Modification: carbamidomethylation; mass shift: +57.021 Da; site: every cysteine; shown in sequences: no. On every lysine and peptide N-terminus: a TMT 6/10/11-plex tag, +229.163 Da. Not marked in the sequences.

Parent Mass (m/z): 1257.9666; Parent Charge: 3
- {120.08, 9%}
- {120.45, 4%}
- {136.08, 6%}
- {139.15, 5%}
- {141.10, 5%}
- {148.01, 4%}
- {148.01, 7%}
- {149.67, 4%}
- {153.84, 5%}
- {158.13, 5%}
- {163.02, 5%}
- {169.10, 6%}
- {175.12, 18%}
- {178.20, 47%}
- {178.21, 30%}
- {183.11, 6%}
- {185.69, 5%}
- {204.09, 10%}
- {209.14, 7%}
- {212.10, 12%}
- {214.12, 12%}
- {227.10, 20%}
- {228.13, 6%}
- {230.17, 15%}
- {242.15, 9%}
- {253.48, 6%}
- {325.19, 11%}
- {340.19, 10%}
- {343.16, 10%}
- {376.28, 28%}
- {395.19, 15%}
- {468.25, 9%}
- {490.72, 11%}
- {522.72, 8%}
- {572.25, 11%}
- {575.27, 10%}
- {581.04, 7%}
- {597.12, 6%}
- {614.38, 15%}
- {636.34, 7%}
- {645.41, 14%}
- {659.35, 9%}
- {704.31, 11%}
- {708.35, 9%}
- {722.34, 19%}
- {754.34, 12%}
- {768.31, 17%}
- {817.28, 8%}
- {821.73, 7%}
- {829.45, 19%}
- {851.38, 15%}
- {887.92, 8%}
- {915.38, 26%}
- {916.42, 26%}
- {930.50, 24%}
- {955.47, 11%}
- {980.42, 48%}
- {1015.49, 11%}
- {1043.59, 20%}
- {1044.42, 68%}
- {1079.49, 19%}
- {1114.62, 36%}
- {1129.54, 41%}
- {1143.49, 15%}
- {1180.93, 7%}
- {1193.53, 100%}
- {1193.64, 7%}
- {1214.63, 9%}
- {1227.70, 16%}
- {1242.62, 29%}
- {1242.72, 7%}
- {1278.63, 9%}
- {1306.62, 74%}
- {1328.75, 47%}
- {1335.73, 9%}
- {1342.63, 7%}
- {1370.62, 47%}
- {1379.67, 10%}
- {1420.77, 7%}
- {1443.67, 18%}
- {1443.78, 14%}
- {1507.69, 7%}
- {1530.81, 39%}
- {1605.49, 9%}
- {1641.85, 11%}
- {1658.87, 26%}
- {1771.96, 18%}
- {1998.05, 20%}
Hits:
1. M(ox)M(ox)DEFEVNIHVPAPELQSDTIAITGLAANLDR (prob. 99%)
PTMs: oxidation on M1 and oxidation on M2
Intensity explained: 61%
Cleavages seen: 19 of 31
Taxon: Mus musculus
Residues the ladder does not order: M1-E4, N8-I9, V11-A13, P14-E15, G25-L26, A27-D31
Fragment ions:
ion	m/z
y1	175.12
y6	659.35
y8	829.45
y9	930.50
y10	1043.59
y11	1114.62
y12	1227.70
y13	1328.75
y14	1443.78
y15	1530.81
y16	1658.87
y17	1771.96
y19	1998.05
b4	768.31
b5	915.38
b6	1044.42
b7	1143.49
b9	1370.62
b10++	754.34
b13++	887.92
y16-NH3	1641.85
b3-CH4SO	575.27
b4-CH4SO	704.31
b5-CH4SO	851.38
b6-CH4SO	980.42
b7-CH4SO	1079.49
b8-CH4SO	1193.53
b9-CH4SO	1306.62
b10-CH4SO	1443.67
a9	1342.63
internal GLA	242.15
internal PEL	340.19
internal EVN	343.16
internal PAPE	395.19
internal PELQ	468.25
internal PAPELQ	636.34
Imm-F	120.08
cleaved tag	230.17

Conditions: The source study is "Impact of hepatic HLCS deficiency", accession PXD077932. Species: Mus musculus. Sample conditions: run type: fraction series; material: liver; genotype: Hlcs floxed; time: 24 h fasted; tmt mix: eGFP-injected control and iCre-injected Hlcs liver knockout; fraction: 14. Digestion: trypsin. Fragment spectra were generated by HCD and measured on Orbitrap Fusion Lumos.